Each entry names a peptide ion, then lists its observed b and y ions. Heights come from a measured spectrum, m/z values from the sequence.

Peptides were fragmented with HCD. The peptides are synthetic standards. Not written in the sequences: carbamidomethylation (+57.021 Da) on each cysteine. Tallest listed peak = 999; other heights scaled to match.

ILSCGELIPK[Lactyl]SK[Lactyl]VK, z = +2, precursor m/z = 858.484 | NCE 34
147.113, 65 [y1]
227.175, 114 [b2]
246.181, 12 [y2]
314.207, 37 [b3]
446.297, 42 [y3]
531.260, 39 [b5]
533.329, 98 [y4]
733.445, 28 [y5]
830.498, 999 [y6]
943.582, 168 [y7]
1056.666, 105 [y8]
1185.709, 41 [y9]
1242.730, 125 [y10]

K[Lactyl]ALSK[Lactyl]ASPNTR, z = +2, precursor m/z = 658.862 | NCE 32
175.119, 327 [y1]
272.160, 997 [b2]
372.219, 15 [b6^2]
385.245, 916 [b3]
390.210, 93 [y3]
423.227, 147 [y7^2]
466.743, 17 [y8^2]
472.277, 285 [b4]
487.262, 546 [y4]
574.294, 679 [y5]
645.331, 821 [y6]
672.393, 50 [b5]
743.430, 43 [b6]
845.448, 367 [y7]
927.515, 4 [b8]
932.480, 999 [y8]
1045.564, 854 [y9]
1116.601, 259 [y10]

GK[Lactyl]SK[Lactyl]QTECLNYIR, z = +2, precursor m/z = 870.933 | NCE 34
175.119, 700 [y1]
258.145, 999 [b2]
288.203, 344 [y2]
345.177, 443 [b3]
451.266, 391 [y3]
545.293, 76 [b4]
565.309, 571 [y4]
678.393, 348 [y5]

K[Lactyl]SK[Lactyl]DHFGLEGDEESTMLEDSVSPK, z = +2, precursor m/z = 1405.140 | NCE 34
147.113, 176 [y1]
244.166, 719 [y2]
331.198, 999 [y3]
740.357, 454 [b5]
887.426, 256 [b6]
1186.574, 294 [b9]

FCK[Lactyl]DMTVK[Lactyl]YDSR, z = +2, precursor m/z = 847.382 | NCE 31
175.119, 767 [y1]
262.151, 999 [y2]
377.178, 317 [y3]
420.217, 74 [y6^2]
536.261, 72 [y8^2]
540.241, 270 [y4]
577.765, 7 [b8^2]
740.357, 689 [y5]
773.847, 78 [y11^2]
839.426, 585 [y6]
940.473, 776 [y7]
1071.514, 420 [y8]
1186.541, 899 [y9]
1386.657, 487 [y10]